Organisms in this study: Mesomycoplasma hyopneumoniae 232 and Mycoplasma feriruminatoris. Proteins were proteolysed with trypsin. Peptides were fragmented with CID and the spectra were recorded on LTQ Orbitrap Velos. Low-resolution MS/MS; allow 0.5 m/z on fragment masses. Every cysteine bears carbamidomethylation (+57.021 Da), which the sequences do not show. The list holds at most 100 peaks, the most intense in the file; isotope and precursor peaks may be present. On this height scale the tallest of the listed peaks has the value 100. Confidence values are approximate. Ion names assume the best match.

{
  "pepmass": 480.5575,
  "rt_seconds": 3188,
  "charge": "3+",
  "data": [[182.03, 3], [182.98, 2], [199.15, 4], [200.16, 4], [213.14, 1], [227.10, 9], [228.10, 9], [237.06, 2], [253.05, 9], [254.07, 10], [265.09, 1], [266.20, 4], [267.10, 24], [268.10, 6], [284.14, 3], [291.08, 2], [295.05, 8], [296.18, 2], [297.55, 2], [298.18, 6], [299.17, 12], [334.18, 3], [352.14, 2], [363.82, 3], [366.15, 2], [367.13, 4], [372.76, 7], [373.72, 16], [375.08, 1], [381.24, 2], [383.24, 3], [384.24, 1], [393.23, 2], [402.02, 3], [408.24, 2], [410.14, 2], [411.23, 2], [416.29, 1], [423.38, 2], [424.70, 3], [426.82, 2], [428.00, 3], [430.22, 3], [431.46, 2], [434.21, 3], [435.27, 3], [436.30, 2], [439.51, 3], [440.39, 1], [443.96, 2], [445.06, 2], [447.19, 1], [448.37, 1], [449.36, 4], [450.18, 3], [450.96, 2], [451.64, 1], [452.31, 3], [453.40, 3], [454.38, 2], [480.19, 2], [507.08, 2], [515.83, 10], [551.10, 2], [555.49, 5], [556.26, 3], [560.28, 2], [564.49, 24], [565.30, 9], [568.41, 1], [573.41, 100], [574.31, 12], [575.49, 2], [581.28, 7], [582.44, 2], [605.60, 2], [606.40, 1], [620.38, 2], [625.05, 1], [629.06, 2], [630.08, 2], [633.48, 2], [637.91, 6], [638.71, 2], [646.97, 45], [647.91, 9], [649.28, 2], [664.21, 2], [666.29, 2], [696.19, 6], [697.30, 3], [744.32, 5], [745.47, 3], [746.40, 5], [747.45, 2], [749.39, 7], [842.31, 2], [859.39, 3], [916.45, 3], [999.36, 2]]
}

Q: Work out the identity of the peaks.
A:
  284.14 y2 +HK
  383.24 y3 +V
  744.32 y6 +YTP
  372.76 y6^2
  916.45 y8 +GD
  515.83 y9^2 +N
  573.41 y10^2 +D
  646.97 y11^2 +F
  295.05 b2 +FF
  696.19 b6
  267.10 a2 or y2-NH3
  697.30 b6 isotope
  745.47 y6 isotope

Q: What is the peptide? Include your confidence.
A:
1. FFDNGDYTPVHK - near certain, 99%

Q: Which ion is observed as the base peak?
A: That's y10^2 at m/z 573.41, in other words the last 10 residues (DNGDYTPVHK), charge 2+.

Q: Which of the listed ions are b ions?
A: b2 and b6.